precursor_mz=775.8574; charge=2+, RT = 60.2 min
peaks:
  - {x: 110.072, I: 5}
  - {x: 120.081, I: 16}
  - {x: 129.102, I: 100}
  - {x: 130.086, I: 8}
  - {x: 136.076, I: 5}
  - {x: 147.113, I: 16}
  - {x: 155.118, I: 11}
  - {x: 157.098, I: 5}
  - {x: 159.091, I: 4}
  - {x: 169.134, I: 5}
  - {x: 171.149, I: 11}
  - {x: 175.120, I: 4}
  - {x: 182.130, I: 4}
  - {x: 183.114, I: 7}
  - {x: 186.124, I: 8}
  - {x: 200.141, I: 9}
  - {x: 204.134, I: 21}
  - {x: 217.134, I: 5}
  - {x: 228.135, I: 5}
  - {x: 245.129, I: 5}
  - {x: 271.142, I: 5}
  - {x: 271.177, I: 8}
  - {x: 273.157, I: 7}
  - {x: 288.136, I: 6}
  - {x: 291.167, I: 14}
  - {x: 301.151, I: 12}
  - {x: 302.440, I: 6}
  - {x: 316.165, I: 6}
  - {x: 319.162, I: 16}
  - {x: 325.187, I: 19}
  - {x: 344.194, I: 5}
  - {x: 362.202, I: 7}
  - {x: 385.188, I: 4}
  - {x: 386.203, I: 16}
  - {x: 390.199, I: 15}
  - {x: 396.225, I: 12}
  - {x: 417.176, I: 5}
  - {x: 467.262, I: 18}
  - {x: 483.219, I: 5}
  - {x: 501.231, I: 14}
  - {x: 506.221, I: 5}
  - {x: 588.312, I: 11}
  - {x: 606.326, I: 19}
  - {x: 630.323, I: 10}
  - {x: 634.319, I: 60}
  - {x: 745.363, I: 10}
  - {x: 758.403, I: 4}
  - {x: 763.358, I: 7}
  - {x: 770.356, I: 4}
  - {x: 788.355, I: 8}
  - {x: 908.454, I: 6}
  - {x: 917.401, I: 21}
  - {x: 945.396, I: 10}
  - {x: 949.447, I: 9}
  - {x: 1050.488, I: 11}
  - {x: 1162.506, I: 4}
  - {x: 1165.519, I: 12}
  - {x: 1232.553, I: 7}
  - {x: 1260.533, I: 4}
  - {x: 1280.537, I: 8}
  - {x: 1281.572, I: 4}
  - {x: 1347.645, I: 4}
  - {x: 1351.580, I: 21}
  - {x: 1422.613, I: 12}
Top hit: KAADDTWEPFAS[+27.9949]GK (fairly confident)
Formula: C69H99N17O24
Mass error: -3.0 ppm
Intensity explained: 66%
Cleavages seen: 12 of 13
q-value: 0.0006
From protein: Transthyretin (TTR, P02766)
Organism: Homo sapiens
Observed mass: 1549.700 Da
Peak labels: 120.081 = imm. F; 129.102 = y1-H2O; 130.086 = y1-NH3; 147.113 = y1; 159.091 = imm. W; 182.130 = b2-H2O; 183.114 = b2-NH3; 186.124 = y2-H2O; 200.141 = b2; 204.134 = y2; 217.134 = internal PF-CO; 245.129 = internal PF; 271.177 = b3; 288.136 = internal TW; 301.151 = y3-H2O; 316.165 = internal PFA; 319.162 = y3; 386.203 = b4; 390.199 = y4; 417.176 = internal TWE; 483.219 = b5-H2O; 501.231 = b5; 634.319 = y6; 763.358 = y7; 788.355 = b7; 917.401 = b8; 949.447 = y8; 1050.488 = y9; 1165.519 = y10; 1232.553 = b11; 1280.537 = y11; 1351.580 = y12; 1422.613 = y13

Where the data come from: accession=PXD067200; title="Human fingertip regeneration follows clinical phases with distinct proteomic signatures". The sample under study is from Homo sapiens. Wound fluid proteins separated by gel; gel regions excised, reduced, alkylated, in-gel trypsin digested; retention time peptide standards spiked; nano-LC with trap column, 90 min gradient; Q Exactive HF data-dependent acquisition, label-free. Protease used: trypsin. Acquisition was done on Q Exactive HF.